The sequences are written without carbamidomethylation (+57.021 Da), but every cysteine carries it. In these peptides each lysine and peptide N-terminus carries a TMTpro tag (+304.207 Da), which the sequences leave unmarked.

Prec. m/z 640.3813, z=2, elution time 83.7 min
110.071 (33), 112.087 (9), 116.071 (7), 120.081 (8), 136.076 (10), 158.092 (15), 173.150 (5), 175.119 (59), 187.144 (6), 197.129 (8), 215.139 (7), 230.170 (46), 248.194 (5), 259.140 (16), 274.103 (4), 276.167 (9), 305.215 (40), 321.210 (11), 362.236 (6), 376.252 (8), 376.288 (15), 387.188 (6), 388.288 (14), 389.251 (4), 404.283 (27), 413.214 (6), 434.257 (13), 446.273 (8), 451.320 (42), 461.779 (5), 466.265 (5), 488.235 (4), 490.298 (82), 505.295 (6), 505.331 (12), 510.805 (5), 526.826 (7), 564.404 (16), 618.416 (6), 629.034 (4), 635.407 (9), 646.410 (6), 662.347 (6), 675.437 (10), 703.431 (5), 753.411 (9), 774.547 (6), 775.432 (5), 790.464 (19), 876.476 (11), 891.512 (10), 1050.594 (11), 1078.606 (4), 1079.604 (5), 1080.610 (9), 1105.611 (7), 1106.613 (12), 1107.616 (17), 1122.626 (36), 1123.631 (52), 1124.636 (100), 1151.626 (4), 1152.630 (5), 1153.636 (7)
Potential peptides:
  VTLGDTLTR	99%
Mods: only the fixed ones; Elemental formula: C49[13C]7H99N13[15N]2O18; Bond coverage: 8 of 8; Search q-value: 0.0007; Neutral mass: 1278.748 Da; Residues the ladder does not order: none
Marked peaks: 175.119 is y1; 276.167 is y2; 389.251 is y3; 490.298 is y4; 662.347 is y6; 775.432 is y7; 876.476 is y8; 404.283 is b1; 505.331 is b2; 618.416 is b3; 675.437 is b4; 790.464 is b5; 891.512 is b6; 158.092 is y1-NH3; 259.140 is y2-NH3; 376.288 is a1; 274.103 is internal GDT; 387.188 is internal TLGD; 112.087 is imm R-NH3; 305.215 is tag ion

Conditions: In terms of species, the sample is from Homo sapiens. The protein sample was treated with trypsin for digestion. Data were collected with HCD fragmentation on Orbitrap Exploris 480.